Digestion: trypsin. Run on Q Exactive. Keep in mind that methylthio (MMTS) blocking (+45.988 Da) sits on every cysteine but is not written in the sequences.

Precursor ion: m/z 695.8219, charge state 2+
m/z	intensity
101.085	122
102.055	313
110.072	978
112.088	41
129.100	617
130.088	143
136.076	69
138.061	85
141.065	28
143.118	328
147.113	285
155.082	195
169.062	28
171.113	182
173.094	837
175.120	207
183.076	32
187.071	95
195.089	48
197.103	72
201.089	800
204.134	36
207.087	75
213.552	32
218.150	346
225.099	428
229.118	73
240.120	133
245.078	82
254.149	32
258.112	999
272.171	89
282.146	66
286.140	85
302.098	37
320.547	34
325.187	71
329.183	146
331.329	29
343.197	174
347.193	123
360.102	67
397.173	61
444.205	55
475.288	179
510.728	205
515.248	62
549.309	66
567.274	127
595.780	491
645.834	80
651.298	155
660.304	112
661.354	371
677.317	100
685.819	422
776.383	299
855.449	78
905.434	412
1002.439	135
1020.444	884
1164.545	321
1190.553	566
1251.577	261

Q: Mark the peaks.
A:
y1 +K: 147.113
y2 +A: 218.150
y3 +E: 347.193
y4 +K: 475.288
y6 +GE: 661.354
y7 +D: 776.383
y8 +E: 905.434
y9 +D: 1020.444
y9 2+: 510.728
y10 2+ +L: 567.274
y11 +G: 1190.553
y11 2+: 595.780
y12 2+ +E: 660.304
b2 +AE: 201.089
b3 +G: 258.112
y1-NH3: 130.088
y3-H2O: 329.183
y8-H2O 2+: 444.205
y9-H2O: 1002.439
y12-H2O 2+: 651.298
b2-H2O: 183.076
a2: 173.094
int(GL-CO): 143.118
int(EG-H2O): 169.062
int(GL): 171.113
int(EG): 187.071
int(LD): 229.118
int(DE): 245.078
int(GLD): 286.140
int(EDG): 302.098
int(DED): 360.102
E immonium: 102.055

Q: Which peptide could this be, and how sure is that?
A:
- AEGLDEDGEKEAK	0.99

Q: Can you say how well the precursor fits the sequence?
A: Error +2.4 ppm vs. calculated m/z 695.8203.